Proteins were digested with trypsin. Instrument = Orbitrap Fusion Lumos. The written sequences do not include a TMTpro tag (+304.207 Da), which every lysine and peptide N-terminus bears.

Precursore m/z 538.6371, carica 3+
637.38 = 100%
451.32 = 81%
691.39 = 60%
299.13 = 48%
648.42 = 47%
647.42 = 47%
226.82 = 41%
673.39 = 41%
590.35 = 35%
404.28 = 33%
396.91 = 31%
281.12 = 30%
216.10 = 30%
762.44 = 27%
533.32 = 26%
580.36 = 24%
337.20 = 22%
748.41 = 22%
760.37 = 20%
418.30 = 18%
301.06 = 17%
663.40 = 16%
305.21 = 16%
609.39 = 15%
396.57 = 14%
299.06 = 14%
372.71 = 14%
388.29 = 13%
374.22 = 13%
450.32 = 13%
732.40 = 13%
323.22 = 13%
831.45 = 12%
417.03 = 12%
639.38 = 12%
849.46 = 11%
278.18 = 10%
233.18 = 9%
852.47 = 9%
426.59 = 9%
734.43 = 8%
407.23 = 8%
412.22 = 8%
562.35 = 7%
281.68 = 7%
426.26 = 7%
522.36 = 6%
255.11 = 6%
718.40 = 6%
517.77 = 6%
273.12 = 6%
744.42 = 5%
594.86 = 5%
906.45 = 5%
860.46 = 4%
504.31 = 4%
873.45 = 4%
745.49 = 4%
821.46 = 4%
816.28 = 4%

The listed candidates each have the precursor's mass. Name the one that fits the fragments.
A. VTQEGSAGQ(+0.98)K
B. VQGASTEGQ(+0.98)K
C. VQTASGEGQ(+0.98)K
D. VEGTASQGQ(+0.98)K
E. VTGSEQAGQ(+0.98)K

Option D, VEGTASQGQ(+0.98)K. Matches (b and y ions) = 6 for A, 4 for B, 4 for C, 10 for D and 5 for E.

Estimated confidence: firm, 99%
Peak assignments: {"internal SQ": 216.10, "internal SQG-H2O": 255.11, "internal SQG": 273.12, "tag ion": 305.21, "b1+": 404.28, "y1+": 451.32, "b2+": 533.32, "a3+": 562.35, "y2+": 580.36, "b3+": 590.35, "y3+": 637.38, "a4+": 663.40, "b4-H2O+": 673.39, "b4+": 691.39, "a5+": 734.43, "b5-H2O+": 744.42, "y4-NH3+": 748.41, "b5+": 762.44, "b6-H2O+": 831.45, "b6+": 849.46, "y5+": 852.47}